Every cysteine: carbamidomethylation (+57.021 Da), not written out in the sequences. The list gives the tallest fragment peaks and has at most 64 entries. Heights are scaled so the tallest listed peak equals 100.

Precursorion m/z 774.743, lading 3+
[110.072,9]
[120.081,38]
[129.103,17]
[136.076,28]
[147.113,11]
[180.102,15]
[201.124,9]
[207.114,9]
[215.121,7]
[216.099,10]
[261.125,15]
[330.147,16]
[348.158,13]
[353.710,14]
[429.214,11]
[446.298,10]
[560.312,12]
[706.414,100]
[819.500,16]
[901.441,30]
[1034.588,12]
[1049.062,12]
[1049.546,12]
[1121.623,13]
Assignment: LM[Oxidation]SLVDLGLNESSQIPYSVIK - highly likely
PTMs: oxidation on M2; Formula: C103H172N24O34S; Calculated monoisotopic mass: 2321.2189 Da; Matched intensity: 67%; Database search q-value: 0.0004; Order not shown by the fragments: L1-M2, L4-V5, D6-E11, S13-Q14, P16-Y17, S18-I20
Peak annotations:
129.103	y1-H2O
136.076	Y immonium
147.113	y1
201.124	int. SL
216.099	int. SQ
261.125	b2
330.147	b3-H2O
348.158	b3
353.710	y6^2
446.298	y4
560.312	b5
706.414	y6
819.500	y7
1034.588	y9
1121.623	y10

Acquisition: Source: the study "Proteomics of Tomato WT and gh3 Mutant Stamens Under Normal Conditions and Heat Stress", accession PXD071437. This sample is of Solanum lycopersicum origin. Sample details: strain: Micro-Tom; material: stamens from 10 mm floral buds. Protease used: trypsin. Instrument: Q Exactive.